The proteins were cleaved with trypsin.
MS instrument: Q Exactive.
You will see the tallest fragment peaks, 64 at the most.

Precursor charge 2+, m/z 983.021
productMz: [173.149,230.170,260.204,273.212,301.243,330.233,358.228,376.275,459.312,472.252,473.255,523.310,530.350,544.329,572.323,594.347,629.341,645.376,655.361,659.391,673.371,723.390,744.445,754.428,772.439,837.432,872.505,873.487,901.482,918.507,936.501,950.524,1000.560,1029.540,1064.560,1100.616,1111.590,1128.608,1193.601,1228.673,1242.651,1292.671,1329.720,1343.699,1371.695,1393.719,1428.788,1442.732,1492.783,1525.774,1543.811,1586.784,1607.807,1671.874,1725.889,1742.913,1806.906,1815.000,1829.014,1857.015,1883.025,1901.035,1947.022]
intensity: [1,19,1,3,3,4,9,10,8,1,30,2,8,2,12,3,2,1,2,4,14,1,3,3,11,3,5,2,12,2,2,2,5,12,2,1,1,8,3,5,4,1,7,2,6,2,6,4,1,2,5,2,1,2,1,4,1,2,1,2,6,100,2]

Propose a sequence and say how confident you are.
(tmt)-QDVTVEQVNEAM(ox)K(tmt) [almost certain]

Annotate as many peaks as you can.
473.26 b2; 230.17 tag ion; 673.37 b4; 901.48 b6; 572.32 b3; 1029.54 b7; 772.44 b5; 376.28 y1; 358.23 b1; 530.35 y3-CH4SO; 459.31 y2-CH4SO; 1128.61 b8; 1329.72 y10-CH4SO; 1371.70 b10; 1428.79 y11-CH4SO; 1000.56 y7-CH4SO; 872.51 y6-CH4SO; 1543.81 y12-CH4SO; 1228.67 y9-CH4SO; 1442.73 b11; 1242.65 b9; 659.39 y4-CH4SO; 330.23 a1; 744.45 a5; 837.43 y5; 594.35 y3; 754.43 b5-H2O; 1193.60 y8; 544.33 a3; 655.36 b4-H2O; 523.31 y2; 1525.77 b12-CH4SO; 1393.72 y10; 1064.56 y7; 936.50 y6; 873.49 a6; 1343.70 a10; 1111.59 b8-NH3; 645.38 a4; 1100.62 a8; 1292.67 y9; 1492.78 y11; 723.39 y4; 1607.81 y12

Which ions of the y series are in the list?
y1, y2, y3, y4, y5, y6, y7, y8, y9, y10, y11 and y12.

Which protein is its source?
Glyceraldehyde-3-phosphate dehydrogenase (gapA, P0A038), residues 252 to 264; it is shared, with other genes numbering 8.